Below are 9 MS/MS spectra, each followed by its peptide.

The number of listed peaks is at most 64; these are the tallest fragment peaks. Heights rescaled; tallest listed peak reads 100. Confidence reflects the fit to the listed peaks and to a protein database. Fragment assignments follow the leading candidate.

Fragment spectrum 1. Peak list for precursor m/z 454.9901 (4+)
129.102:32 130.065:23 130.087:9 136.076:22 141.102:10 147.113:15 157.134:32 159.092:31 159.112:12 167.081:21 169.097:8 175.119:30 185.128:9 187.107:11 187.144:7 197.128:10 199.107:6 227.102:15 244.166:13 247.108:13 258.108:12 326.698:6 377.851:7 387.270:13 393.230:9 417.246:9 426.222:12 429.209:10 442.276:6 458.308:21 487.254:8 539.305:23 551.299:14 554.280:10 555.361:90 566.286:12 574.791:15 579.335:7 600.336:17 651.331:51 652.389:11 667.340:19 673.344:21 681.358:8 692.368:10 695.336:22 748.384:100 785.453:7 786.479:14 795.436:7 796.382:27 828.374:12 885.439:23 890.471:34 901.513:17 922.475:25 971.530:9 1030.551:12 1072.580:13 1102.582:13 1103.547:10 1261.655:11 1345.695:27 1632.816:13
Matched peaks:
ion	m/z
y(1)+	175.12
y(5)+	554.28
y(6)+	651.33
y(7)+	748.38
y(14)+	1632.82
b(2)+	185.13
a(2)+	157.13
imm(W)	159.09
Best match: ALIRPMWSNPPNHGAR
ID confidence: fairly high, 90%
Formula: C80H125N27O20S | Precursor error: -0.1 ppm | Matched intensity: 24% | Taxon: Nematostella vectensis

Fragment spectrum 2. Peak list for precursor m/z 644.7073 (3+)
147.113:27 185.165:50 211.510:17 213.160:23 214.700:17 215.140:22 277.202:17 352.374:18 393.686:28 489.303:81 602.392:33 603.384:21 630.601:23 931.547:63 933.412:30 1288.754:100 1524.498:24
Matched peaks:
ion	m/z
y(1)+	147.11
y(5)+	489.30
y(6)+	602.39
y(9)+	931.55
b(2)+	213.16
a(2)+	185.17
int(LT)	215.14
Best match: VLEGLFQLTSEILGVSVK
ID confidence: fairly high, 90%
Formula: C89H150N20O27 | Precursor error: +1.1 ppm | Matched intensity: 50% | Taxon: Nematostella vectensis

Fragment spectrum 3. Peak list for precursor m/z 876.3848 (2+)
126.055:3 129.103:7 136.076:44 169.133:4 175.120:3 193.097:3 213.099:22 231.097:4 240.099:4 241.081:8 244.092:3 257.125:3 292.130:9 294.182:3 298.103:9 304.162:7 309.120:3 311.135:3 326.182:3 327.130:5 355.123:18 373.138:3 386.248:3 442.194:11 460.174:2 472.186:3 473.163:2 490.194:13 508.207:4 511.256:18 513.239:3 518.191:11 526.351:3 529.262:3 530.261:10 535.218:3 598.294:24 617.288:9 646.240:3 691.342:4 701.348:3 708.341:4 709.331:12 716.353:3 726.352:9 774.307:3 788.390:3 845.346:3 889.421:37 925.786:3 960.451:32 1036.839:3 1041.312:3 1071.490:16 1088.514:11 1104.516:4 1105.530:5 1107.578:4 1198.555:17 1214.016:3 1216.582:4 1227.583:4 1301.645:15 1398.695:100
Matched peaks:
ion	m/z
y(2)+	213.10
y(3)+	326.18
y(5)+	511.26
y(6)+	598.29
y(7)+	726.35
y(8)+	889.42
y(9)+	960.45
y(10)+	1088.51
y(11)+	1216.58
b(4)+	373.14
y(7)-H2O+	708.34
y(7)-NH3+	709.33
y(10)-NH3+	1071.49
y(11)-H2O+	1198.56
b(2)-H2O+	241.08
b(3)-H2O+	298.10
b(4)-H2O+	355.12
b(5)-H2O+	518.19
b(6)-H2O+	646.24
b(7)-H2O+	774.31
b(8)-H2O+	845.35
a(2)+	231.10
int(EGG)	244.09
int(QQ)	257.13
int(YQ)	292.13
imm(Y)	136.08
Best match: EEGGYQQAYQSGQLHG
ID confidence: high, 99%
Formula: C74H106N22O28 | Precursor error: +0.2 ppm | Matched intensity: 55% | Taxon: Nematostella vectensis

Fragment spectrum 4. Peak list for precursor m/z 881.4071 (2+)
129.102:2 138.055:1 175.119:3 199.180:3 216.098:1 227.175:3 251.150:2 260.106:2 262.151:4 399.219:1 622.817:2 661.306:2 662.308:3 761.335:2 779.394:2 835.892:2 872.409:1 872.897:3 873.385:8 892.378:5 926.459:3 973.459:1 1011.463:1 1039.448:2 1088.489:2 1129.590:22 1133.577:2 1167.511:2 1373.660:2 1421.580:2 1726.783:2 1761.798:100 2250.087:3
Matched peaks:
ion	m/z
y(1)+	175.12
y(9)+	1129.59
y(10)++	622.82
y(11)+	1373.66
b(2)+	260.11
y(6)-NH3+	779.39
y(7)-NH3+	926.46
parent-NH3++	872.90
parent+	1761.80
Best match: VC(cam)EEDSVFGFFNRR
ID confidence: fairly high, 90%
Formula: C77H112N22O24S | Precursor error: +3.2 ppm | Matched intensity: 71% | Taxon: Nematostella vectensis

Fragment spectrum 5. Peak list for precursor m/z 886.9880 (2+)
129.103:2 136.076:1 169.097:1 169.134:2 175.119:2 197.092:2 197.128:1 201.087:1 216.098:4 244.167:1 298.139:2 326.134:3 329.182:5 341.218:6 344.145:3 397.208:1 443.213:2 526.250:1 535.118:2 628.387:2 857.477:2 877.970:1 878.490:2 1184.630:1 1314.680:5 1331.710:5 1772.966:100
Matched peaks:
ion	m/z
y(1)+	175.12
y(11)+	1331.71
b(2)+	216.10
b(3)+	329.18
y(11)-NH3+	1314.68
parent-H2O++	877.97
parent-NH3++	878.49
parent+	1772.97
Best match: SQLLPISQETMTLRR
ID confidence: fairly high, 90%
Formula: C75H133N23O24S | Precursor error: -0.0 ppm | Matched intensity: 77% | Taxon: Nematostella vectensis

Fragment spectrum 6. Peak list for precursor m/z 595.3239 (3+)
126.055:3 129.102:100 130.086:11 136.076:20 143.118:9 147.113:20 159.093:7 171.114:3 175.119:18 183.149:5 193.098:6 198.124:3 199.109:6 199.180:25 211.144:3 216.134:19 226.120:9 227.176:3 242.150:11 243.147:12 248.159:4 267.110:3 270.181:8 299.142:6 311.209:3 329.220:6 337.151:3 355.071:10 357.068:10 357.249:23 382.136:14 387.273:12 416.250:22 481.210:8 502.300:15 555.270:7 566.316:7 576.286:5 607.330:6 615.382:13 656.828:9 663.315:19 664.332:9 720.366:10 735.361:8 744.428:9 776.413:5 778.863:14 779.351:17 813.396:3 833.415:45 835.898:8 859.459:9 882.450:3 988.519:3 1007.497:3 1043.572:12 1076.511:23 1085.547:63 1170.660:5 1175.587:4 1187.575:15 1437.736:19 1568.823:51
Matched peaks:
ion	m/z
y(1)+	175.12
y(3)+	387.27
y(4)+	502.30
y(5)+	615.38
y(6)+	744.43
y(7)+	859.46
y(9)+	1085.55
y(10)++	607.33
y(13)+	1568.82
y(14)+++	566.32
b(2)+	216.13
b(3)+	329.22
y(12)-H2O+	1437.74
y(13)-NH3++	776.41
b(2)-H2O+	198.12
b(2)-NH3+	199.11
b(3)-H2O+	311.21
b(10)-H2O++	576.29
Best match: SKLQNKPEDEIDVLR
ID confidence: high, 99%
Formula: C76H130N22O27 | Precursor error: +1.3 ppm | Matched intensity: 32% | Taxon: Nematostella vectensis

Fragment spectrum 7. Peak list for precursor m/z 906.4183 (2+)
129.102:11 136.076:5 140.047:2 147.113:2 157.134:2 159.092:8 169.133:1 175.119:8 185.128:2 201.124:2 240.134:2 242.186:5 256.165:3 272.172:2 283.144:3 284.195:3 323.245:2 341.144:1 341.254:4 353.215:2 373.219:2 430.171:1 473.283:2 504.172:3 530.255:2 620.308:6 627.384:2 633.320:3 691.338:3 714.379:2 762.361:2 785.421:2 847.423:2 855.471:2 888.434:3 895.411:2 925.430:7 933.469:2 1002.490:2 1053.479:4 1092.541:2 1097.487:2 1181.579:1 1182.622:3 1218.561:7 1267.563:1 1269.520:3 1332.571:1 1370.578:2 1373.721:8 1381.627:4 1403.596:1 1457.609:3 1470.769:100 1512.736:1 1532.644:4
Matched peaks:
ion	m/z
y(1)+	175.12
y(2)+	272.17
y(3)+	373.22
y(9)+	1097.49
y(11)+	1269.52
y(12)+	1370.58
y(13)+	1457.61
b(3)+	284.20
imm(W)	159.09
Best match: GLLASTGDGSC(cam)FSWTPR
ID confidence: fairly high, 90%
Formula: C78H118N22O26S | Precursor error: -4.8 ppm | Matched intensity: 12% | Taxon: Nematostella vectensis

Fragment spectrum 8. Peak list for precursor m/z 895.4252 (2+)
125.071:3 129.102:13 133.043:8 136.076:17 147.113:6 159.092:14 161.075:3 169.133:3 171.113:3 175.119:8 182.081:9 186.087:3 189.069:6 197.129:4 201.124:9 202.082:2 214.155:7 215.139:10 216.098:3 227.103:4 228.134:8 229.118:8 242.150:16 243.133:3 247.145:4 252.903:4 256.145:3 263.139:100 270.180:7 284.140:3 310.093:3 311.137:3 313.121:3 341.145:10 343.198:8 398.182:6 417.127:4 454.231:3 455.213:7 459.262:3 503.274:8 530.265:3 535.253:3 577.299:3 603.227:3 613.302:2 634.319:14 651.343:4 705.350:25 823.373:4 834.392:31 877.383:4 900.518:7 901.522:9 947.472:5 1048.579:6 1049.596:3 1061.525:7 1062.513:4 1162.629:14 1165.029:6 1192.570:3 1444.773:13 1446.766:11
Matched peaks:
ion	m/z
y(2)+	263.14
y(4)+	459.26
b(5)+	530.27
b(8)+	877.38
int(PEEV)	455.21
Best match: VMDLAMTDPEEVPVPF
ID confidence: fairly high, 90%
Formula: C80H124N16O26S2 | Precursor error: +2.5 ppm | Matched intensity: 22% | Taxon: Nematostella vectensis

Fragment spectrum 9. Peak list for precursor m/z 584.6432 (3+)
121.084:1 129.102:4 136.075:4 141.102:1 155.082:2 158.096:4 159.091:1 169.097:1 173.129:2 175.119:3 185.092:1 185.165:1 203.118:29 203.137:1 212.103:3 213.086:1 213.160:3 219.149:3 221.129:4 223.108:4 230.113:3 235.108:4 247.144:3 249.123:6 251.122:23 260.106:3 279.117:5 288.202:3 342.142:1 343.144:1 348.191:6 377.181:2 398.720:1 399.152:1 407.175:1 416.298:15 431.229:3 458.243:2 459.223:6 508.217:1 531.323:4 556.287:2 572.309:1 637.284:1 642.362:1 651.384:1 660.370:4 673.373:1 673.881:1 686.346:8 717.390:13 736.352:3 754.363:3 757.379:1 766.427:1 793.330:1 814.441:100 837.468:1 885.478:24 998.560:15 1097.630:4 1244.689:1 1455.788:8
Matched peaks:
ion	m/z
y(3)+	416.30
y(4)+	531.32
y(5)+	660.37
y(6)+	717.39
y(7)+	814.44
y(8)+	885.48
y(9)+	998.56
y(10)+	1097.63
y(11)+	1244.69
y(12)++	673.37
b(2)+	279.12
b(3)+	407.18
b(4)+	508.22
b(6)+	754.36
y(1)-H2O+	129.10
y(5)-H2O+	642.36
y(7)-H2O++	398.72
y(13)-H2O+	1455.79
b(5)-H2O+	637.28
b(6)-H2O+	736.35
a(2)+	251.12
int(AP-CO)	141.10
int(PG)	155.08
int(AP)	169.10
int(VL-CO)	185.17
int(QT-H2O)	212.10
int(VL)	213.16
int(FV-CO)	219.15
int(TF-CO)	221.13
int(QT)	230.11
int(FV)	247.14
int(TF)	249.12
int(MQ)	260.11
int(TFV)	348.19
int(QTF)	377.18
int(PGED)	399.15
y(12)++ 13C	673.88
Best match: FMQTFVLAPGEDIRK
ID confidence: high, 99%
Formula: C80H126N20O22S | Precursor error: +0.1 ppm | Matched intensity: 76% | Taxon: Nematostella vectensis

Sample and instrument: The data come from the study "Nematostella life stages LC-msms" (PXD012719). The sample was obtained from Nematostella vectensis. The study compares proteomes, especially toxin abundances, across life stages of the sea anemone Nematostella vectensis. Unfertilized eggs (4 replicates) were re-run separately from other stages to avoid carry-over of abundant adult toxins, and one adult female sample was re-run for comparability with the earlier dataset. The protein sample was treated with trypsin for digestion. Spectrometer: Q Exactive. Where isotope peaks gave a fragment's charge, it was converted to its singly charged m/z.